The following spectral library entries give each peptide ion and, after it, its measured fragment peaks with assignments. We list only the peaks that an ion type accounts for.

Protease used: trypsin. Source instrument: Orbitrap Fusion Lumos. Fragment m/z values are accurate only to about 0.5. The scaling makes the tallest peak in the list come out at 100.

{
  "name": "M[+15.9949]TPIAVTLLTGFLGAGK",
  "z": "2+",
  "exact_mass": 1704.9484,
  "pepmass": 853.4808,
  "productMz": [204.22, 221.22, 249.17, 332.24, 346.26, 431.27, 441.27, 445.31, 459.29, 512.32, 530.33, 611.30, 649.38, 750.36, 863.52, 976.56, 1077.61, 1176.64, 1247.65, 1457.78],
  "y": [25, 44, 71, 44, 35, 25, 26, 36, 44, 38, 24, 27, 57, 65, 60, 40, 100, 49, 49, 27],
  "annotation": ["y2", "a2", "b2", "y4", "b3", "a4", "b4-H2O", "y5", "b4", "b5-H2O", "b5", "b6-H2O", "y7", "y8", "y9", "y10", "y11", "y12", "y13", "y15"]
}
P(correct): 0.98